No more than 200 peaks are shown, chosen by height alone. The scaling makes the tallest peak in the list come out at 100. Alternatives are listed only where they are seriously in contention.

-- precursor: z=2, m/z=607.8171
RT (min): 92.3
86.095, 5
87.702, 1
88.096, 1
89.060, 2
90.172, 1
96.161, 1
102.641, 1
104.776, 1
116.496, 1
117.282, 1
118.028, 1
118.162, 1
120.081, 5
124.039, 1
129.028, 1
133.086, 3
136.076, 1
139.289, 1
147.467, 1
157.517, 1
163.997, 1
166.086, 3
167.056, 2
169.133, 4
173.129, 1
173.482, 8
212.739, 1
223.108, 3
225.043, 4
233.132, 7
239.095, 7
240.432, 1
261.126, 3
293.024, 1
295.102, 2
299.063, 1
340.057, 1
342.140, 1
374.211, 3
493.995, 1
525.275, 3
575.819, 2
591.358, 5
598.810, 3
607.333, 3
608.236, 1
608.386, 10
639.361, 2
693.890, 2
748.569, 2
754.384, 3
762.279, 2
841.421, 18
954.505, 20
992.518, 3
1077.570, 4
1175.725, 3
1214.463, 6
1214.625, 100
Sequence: M[Oxidation]LLSDRFLGF
Assignment confidence: 0.99
Modified residues: oxidation on M1 | Molecular formula: C56H87N13O15S | Monoisotopic mass: 1213.6165 Da | Mass error: +2.6 ppm | Observed mass: 1213.620 Da
Fragment assignments: y1 (166.086), y2 (223.108), y5 (639.361), y6 (754.384), y7 (841.421), y8 (954.505), b2 (261.126), b3 (374.211), b8 (992.518), b9^2 (525.275), a2 (233.132), p-CH4SO^2 (575.819), p-H2O^2 (598.810), p (1214.625), imm L/I (86.095), imm F (120.081)

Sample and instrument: The sample derives from Homo sapiens. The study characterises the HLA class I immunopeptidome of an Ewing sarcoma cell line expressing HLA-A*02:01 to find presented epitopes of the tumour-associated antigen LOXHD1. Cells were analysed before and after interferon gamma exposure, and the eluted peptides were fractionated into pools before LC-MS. Sample details: run type: fraction series; strain: SK-N-MC expressing HLA-A*02:01; material: cells; health: Ewing sarcoma; treatment: untreated; extract: HLA class I peptides (bb7.2 immunoprecipitation); fraction: 5. Digestion: none; peptides measured without protease treatment. The peptides were measured on Orbitrap Fusion.